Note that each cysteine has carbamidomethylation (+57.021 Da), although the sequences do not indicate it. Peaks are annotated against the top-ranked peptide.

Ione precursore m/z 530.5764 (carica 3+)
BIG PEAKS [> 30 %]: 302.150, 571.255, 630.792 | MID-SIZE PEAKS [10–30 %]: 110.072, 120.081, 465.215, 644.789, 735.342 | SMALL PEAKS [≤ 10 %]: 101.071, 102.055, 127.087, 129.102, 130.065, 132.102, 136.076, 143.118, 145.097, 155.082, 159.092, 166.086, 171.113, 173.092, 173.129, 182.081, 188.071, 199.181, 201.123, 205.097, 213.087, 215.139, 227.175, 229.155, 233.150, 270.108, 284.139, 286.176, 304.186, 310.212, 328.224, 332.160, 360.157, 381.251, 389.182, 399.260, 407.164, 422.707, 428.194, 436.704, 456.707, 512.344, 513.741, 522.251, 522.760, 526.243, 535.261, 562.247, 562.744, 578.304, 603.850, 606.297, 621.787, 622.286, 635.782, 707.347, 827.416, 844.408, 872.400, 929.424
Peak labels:
mz,ion
101.07,Imm-Q
102.06,Imm-E
110.07,Imm-H
120.08,Imm-F
127.09,GP-CO internal
136.08,Imm-Y
155.08,GP internal
159.09,Imm-W
205.10,y1
213.09,PD internal
270.11,GPD internal
284.14,y2-H2O
302.15,y2
360.16,PDF internal
428.19,y7^2
436.70,b7^2
456.71,b8-NH3^2
465.22,b8^2
513.74,b9^2
535.26,b4
562.25,b10-H2O^2
562.74,b10-NH3^2
571.26,b10^2
578.30,a5
606.30,b5
635.78,b11-H2O^2
644.79,b11^2
707.35,a6
735.34,b6
844.41,a7
872.40,b7
929.42,b8
Proposed sequence: RSYQAEHGPDFPW
Confidence: 0.99
Chemical formula: C73H96N20O21 | Calculated mass: 1588.7059 Da | Backbone bonds with an ion: 9 of 12 | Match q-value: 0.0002 | Measured neutral mass: 1588.707 Da

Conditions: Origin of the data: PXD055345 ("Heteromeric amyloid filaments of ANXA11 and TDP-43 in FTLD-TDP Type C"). The sample originates from Homo sapiens. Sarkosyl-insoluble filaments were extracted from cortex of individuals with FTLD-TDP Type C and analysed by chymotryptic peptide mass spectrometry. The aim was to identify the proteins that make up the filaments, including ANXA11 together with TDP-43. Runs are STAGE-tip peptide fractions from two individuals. Recorded for this sample: material: prefrontal cortex, sarkosyl-insoluble filament extract; clinical group: FTLD-TDP type C; extract: sarkosyl-insoluble, chymotrypsin digest; fraction: 3. The protease used was chymotrypsin. Instrument = Q Exactive Plus; fragmentation = HCD.